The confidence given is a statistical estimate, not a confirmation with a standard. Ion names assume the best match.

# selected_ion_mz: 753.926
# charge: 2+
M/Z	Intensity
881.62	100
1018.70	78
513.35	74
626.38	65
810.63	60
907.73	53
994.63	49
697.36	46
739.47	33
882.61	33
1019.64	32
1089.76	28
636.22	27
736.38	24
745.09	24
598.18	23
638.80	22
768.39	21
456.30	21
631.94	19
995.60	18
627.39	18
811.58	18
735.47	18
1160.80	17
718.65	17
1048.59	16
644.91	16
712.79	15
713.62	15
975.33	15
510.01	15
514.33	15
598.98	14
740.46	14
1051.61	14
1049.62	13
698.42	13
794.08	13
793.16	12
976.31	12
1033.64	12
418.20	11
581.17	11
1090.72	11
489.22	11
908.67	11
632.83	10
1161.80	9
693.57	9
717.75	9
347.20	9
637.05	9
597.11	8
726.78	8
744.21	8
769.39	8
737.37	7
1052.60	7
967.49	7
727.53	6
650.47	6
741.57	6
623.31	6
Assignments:
m/z 881.62: y9
m/z 1018.70: y10
m/z 513.35: y5
m/z 626.38: b6 or y6
m/z 810.63: y8
m/z 994.63: b10
m/z 697.36: b7
m/z 739.47: y7
m/z 882.61: y9 isotope
m/z 1019.64: y10 isotope
m/z 1089.76: y11
m/z 745.09: precursor-H2O++
m/z 768.39: b8
m/z 456.30: y4
m/z 995.60: b10 isotope
m/z 811.58: y8 isotope
m/z 1160.80: y12
m/z 718.65: y14++
m/z 644.91: y13++
m/z 510.01: y10++
m/z 514.33: y5 isotope
m/z 740.46: y7 isotope
m/z 1051.61: b11
m/z 698.42: b7 isotope
m/z 1033.64: b11-H2O
m/z 418.20: b4
m/z 1090.72: y11 isotope
m/z 489.22: b5
m/z 1161.80: y12 isotope
m/z 347.20: b3
m/z 769.39: b8 isotope
m/z 1052.60: b11 isotope
Shortlist:
1) AFQAAHAALIGPALR, 99%
Theoretical neutral mass: 1505.8467 Da
Bond coverage: 10 of 14
From protein: Nucleotide-diphospho-sugar transferase domain-containing protein (CHLRE_02g144251v5, A0A2K3E3X2)
Species: Chlamydomonas reinhardtii
Neutral mass: 1505.837 Da

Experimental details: The sample was taken from Chlamydomonas reinhardtii. The sample: run type: fraction series; strain: UTEX 2337 (cell wall-less); material: whole cells; extract: nuclear extract (CelLytic PN kit); method: size exclusion fractionation (BioSep-SEC-s4000), Orbitrap Fusion; fraction: 34. Digest: trypsin. MS2 resolution: low (0.5 m/z tolerance).